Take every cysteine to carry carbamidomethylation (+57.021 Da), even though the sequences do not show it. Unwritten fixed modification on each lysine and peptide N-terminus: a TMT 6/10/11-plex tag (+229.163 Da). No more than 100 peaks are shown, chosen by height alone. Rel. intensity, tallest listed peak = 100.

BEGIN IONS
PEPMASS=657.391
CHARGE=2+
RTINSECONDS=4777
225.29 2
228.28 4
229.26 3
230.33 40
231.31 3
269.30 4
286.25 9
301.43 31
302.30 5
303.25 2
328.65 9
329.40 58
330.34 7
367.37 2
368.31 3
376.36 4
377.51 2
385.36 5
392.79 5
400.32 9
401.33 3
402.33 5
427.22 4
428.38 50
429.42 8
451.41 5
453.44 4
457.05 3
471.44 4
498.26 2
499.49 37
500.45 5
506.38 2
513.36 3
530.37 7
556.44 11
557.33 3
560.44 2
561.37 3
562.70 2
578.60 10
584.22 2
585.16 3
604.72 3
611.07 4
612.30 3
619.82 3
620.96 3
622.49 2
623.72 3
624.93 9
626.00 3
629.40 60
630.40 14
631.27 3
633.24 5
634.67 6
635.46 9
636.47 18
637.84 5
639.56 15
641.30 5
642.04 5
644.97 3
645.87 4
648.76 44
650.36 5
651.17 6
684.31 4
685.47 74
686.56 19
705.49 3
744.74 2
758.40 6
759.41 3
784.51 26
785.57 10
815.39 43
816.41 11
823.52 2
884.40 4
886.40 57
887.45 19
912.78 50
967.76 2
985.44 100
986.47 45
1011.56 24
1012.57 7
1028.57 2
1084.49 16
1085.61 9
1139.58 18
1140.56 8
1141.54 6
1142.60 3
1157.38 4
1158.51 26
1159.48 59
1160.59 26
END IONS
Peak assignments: 402.33 y3; 530.37 y4; 629.40 y5; 758.40 y6; 815.39 y7; 886.40 y8; 985.44 y9; 329.40 b1; 428.38 b2; 499.49 b3; 556.44 b4; 685.47 b5; 784.51 b6; 912.78 b7; 1011.56 b8; 1139.58 b9; 286.25 y2-NH3; 513.36 y4-NH3; 301.43 a1; 400.32 a2; 471.44 a3; 648.76 prec-H2O++; 429.42 b2 13C; 500.45 b3 13C; 557.33 b4 13C; 630.40 y5 13C; 686.56 b5 13C; 759.41 y6 13C; 785.57 b6 13C; 816.41 y7 13C; 887.45 y8 13C; 986.47 y9 13C; 1012.57 b8 13C; 1140.56 b9 13C
Sequence: VVAGEVQVQR
Est. probability: 0.99
Formula: C54[13C]4H101N16[15N]O17; Calculated mass: 1312.7666 Da; Share of listed intensity explained: 67%; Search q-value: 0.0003; Protein: Immunoglobulin superfamily member 8 (IGSF8, Q969P0); Protein positions: 95-104; Observed mass: 1312.767 Da; Order not shown by the fragments: none

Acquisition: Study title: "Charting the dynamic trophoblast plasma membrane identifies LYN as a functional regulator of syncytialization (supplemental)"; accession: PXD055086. Biological source: Homo sapiens. Experimental condition: extract: streptavidin enrichment of proximity-biotinylated plasma membrane proteins. The peptides result from digestion with trypsin. The mass spectrometer used was Orbitrap Fusion Lumos, with CID as the fragmentation method. Fragments were measured at unit resolution, so match them within 0.5 m/z.